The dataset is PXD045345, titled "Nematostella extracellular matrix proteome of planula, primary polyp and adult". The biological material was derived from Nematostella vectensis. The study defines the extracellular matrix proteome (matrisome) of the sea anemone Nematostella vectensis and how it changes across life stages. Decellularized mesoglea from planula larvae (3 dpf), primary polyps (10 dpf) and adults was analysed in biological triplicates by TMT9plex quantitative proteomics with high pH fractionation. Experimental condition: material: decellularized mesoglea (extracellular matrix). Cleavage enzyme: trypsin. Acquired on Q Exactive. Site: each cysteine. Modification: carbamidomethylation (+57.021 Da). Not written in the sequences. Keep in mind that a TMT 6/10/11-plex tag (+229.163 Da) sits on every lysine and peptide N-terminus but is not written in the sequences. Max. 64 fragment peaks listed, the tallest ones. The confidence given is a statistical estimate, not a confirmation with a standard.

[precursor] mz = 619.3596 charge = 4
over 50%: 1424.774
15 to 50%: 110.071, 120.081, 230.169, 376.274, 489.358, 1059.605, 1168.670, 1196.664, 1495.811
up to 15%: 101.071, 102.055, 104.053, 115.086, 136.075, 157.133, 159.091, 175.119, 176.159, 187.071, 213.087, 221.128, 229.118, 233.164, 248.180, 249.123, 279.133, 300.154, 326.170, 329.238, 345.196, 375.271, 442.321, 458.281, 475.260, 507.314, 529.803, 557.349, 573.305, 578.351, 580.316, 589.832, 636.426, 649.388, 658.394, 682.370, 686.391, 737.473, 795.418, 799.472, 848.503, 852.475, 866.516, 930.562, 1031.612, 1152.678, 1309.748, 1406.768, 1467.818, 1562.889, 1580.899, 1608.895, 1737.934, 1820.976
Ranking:
  DLDKEHIDAIETFLK, almost certain, 99%
Calculated monoisotopic mass: 2473.4037 Da | Matched intensity: 86% | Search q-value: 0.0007 | Protein match: CYRIA/CYRIB Rac1 binding domain-containing protein (NEMVEDRAFT_v1g242616, A7S3J0) | Location: 735-749 | Observed mass: 2473.409 Da | Order not shown by the fragments: none
Peak assignments: 102.055 immonium E, 110.071 immonium H, 120.081 immonium F, 187.071 internal-DA, 221.128 internal-TF-CO, 229.118 internal-LD, 230.169 whole tag, 249.123 internal-TF, 300.154 internal-IDA, 345.196 b1, 376.274 y1, 458.281 b2, 489.358 y2, 573.305 b3, 589.832 b6-H2O++, 636.426 y3, 737.473 y4, 848.503 y5-H2O, 866.516 y5, 930.562 b4, 1031.612 a5, 1059.605 b5, 1168.670 a6, 1196.664 b6, 1309.748 b7, 1406.768 b8-H2O, 1424.774 b8, 1467.818 a9, 1495.811 b9, 1580.899 a10, 1608.895 b10, 1737.934 b11, 1820.976 b12-H2O